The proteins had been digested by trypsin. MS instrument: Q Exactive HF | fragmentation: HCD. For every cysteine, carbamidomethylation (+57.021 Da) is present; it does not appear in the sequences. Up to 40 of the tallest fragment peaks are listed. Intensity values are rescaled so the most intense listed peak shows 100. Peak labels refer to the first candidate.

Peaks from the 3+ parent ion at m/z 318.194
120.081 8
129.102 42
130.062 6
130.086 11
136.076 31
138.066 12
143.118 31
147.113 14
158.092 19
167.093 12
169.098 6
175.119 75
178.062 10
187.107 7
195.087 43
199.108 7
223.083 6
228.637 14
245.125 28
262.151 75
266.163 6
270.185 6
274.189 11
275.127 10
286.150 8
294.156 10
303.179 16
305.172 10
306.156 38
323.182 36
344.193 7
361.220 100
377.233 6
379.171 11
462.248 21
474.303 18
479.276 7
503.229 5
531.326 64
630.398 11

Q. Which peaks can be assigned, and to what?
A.
y1+ 175.119
y2+ 262.151
y3+ 361.220
y4+ 474.303
y5+ 531.326
y5++ 266.163
y6+ 630.398
b3+ 323.182
b5+ 479.276
y1-NH3+ 158.092
y2-NH3+ 245.125
y3-NH3+ 344.193
b2-NH3+ 169.098
b3-H2O+ 305.172
b3-NH3+ 306.156
b5-NH3+ 462.248
int GH-CO 167.093
int VS 187.107
int GH 195.087
int GHV 294.156

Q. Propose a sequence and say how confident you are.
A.
#1 KGHVGIVSR - near certain

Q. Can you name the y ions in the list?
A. y1, y2, y3, y4, y5 and y6.

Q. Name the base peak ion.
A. m/z 361.220 is assigned as y3+, that is, the last 3 residues (VSR), charge 1+.